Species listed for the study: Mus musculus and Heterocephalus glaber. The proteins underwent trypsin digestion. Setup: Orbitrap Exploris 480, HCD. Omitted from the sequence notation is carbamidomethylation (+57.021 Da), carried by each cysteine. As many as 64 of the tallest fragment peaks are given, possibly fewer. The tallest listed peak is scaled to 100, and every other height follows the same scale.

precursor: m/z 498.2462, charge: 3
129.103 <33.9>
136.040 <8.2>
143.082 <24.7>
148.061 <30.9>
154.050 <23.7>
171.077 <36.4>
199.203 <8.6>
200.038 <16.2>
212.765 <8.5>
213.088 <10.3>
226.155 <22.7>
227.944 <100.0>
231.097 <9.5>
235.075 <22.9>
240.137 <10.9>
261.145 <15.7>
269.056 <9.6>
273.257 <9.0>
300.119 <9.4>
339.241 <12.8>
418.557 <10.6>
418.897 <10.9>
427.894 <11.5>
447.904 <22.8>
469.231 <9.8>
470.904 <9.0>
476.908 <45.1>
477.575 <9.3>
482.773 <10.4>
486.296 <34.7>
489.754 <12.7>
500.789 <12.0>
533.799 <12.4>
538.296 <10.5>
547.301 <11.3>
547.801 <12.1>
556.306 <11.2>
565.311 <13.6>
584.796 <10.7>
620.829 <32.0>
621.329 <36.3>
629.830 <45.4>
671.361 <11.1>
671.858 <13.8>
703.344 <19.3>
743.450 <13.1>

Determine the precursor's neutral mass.
1491.717 Da, the result of (m/z minus 1.00728) times 3.

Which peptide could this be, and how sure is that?
SM[Oxidation]EEEKEKPKLE (prob. 99%)

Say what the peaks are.
ion	m/z
y1	148.061
b2-CH4SO	171.077
b2	235.075
y2	261.145
b3-CH4SO	300.119
int(PKL)	339.241
y4	486.296
y8²⁺	500.789
y9-H2O²⁺	556.306
y9²⁺	565.311
y10-H2O²⁺	620.829
y10-H2O²⁺ M+1	621.329
y10²⁺	629.830
y11²⁺	703.344

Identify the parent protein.
Androgen-induced gene 1 protein isoform X2 (AIG1, A0A0P6JFW6, Heterocephalus glaber), residues 227 to 238.

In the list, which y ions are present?
y1, y2, y4, y8, y9, y10 and y11.

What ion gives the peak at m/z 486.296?
m/z 486.296: y4, the last 4 residues (PKLE), charge 1+.